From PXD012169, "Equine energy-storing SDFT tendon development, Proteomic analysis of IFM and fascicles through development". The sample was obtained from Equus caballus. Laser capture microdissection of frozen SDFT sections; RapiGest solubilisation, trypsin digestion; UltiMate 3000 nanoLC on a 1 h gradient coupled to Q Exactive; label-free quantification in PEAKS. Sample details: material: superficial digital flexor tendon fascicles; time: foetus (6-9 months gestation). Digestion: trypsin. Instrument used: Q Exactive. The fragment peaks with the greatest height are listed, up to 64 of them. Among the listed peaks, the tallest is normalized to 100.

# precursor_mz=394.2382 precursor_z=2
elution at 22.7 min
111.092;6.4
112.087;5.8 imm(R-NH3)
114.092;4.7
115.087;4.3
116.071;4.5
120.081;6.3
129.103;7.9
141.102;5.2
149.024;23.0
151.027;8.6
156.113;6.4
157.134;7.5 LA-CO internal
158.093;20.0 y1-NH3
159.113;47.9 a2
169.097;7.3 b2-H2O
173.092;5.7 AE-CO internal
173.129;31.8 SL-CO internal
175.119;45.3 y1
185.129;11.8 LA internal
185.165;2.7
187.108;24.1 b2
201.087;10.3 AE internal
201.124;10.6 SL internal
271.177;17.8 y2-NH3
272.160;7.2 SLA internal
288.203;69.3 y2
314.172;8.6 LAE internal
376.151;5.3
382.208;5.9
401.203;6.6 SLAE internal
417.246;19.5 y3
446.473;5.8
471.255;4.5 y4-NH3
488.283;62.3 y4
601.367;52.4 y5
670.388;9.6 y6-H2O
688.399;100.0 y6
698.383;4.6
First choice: VSLAELR
Match probability: 99%
Could also be: none
Calculated monoisotopic mass: 786.4600 Da | Precursor mass error: +2.4 ppm | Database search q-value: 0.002 | Observed mass: 786.462 Da | Specificity: one end was not made by the enzyme